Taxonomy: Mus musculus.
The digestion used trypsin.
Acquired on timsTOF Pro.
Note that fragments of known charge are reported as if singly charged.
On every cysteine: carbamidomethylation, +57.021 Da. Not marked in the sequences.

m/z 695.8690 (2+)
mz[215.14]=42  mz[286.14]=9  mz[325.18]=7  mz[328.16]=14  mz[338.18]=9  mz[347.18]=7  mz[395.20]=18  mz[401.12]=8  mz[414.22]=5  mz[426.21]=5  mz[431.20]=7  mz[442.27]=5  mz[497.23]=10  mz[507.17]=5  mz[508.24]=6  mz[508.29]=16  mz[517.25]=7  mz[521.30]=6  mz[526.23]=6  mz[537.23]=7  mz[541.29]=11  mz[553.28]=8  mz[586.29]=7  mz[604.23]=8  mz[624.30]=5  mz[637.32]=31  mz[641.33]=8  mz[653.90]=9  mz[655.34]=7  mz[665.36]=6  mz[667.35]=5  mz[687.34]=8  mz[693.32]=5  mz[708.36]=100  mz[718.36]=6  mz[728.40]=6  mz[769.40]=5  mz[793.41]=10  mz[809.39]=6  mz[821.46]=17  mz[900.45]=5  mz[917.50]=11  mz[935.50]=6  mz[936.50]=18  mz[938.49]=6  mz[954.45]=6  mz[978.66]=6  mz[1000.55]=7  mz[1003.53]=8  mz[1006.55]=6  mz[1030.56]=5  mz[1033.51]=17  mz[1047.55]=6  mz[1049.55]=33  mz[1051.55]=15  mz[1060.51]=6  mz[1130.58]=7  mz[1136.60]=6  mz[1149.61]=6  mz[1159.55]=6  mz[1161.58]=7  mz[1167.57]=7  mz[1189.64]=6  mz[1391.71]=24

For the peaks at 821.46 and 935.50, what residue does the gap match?
The residue matching the gap of 114.04 is asparagine (N), residue mass 114.04.

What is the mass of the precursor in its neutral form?
From (m/z − 1.00728) × 2 we get 1389.723 Da.

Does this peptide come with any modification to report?
No, nothing to report.

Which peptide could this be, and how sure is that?
  ELVNNLAEIYGR - 0.99

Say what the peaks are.
y(3): 395.20
y(4): 508.29
y(5): 637.32
y(6): 708.36
y(7): 821.46
y(8): 935.50
y(9): 1049.55
y(8)-18: 917.50
y(10)-18: 1130.58
b(6)-18: 665.36
a(2): 215.14
precursor-17^2: 687.34

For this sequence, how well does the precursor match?
The m/z should be 695.8699 in theory, so the error is -1.3 ppm.

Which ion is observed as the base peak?
The ion at m/z 708.36 is y(6), corresponding to the last 6 residues (AEIYGR), charge 1+.